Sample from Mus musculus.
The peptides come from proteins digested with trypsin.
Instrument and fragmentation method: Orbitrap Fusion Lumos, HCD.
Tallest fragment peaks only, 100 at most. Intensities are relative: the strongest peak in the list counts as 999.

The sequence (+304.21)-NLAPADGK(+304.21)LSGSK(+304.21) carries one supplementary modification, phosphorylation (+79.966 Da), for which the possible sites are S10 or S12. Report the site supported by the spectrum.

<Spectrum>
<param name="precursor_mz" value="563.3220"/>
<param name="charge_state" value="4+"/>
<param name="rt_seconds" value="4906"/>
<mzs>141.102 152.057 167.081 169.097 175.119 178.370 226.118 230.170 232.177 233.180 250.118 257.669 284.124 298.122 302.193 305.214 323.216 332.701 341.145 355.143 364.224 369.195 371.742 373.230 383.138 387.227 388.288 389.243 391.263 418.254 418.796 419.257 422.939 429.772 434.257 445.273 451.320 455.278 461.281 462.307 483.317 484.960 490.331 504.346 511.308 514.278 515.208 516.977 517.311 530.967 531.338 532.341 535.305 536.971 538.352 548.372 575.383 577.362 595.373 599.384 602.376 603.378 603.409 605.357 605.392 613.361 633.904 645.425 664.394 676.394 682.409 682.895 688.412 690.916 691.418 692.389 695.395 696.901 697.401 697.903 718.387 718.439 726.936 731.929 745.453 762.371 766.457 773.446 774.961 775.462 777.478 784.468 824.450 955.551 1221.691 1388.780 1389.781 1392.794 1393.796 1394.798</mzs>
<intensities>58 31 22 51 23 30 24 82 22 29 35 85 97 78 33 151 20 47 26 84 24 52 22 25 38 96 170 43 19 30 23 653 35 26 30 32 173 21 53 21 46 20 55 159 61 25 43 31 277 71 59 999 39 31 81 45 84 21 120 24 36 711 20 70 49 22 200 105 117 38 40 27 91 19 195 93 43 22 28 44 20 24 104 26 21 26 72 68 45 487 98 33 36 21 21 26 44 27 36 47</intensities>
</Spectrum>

Site assignment: S10 ((+304.21)-NLAPADGK(+304.21)LS(+79.97)GSK(+304.21)). The observation of y2 at 538.352 and y3 at 595.373 is consistent with S10 and inconsistent with S12.

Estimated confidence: 99%
What each peak is: 141.10 -> int. AP-CO, 169.10 -> int. AP, 284.12 -> int. PAD, 305.21 -> tag ion, 332.70 -> y4-H3PO4^2+, 341.15 -> int. PADG, 389.24 -> y5-H3PO4^2+, 391.26 -> a1, 419.26 -> b1, 451.32 -> y1, 490.33 -> int. GK(+304.21), 504.35 -> a2, 532.34 -> b2, 538.35 -> y2, 575.38 -> a3, 577.36 -> y3-H2O, 595.37 -> y3, 603.38 -> b3, 605.36 -> int. DGK(+304.21), 605.39 -> y6-H3PO4^2+, 633.90 -> y7-H3PO4^2+, 664.39 -> y4-H3PO4, 676.39 -> int. ADGK(+304.21), 682.90 -> y7^2+, 688.41 -> b8^2+, 691.42 -> y8-H3PO4^2+, 718.44 -> int. DGK(+304.21)L, 726.94 -> y9-H3PO4^2+, 762.37 -> y4, 773.45 -> int. PADGK(+304.21), 775.46 -> y10-H3PO4^2+, 777.48 -> y5-H3PO4, 824.45 -> y10^2+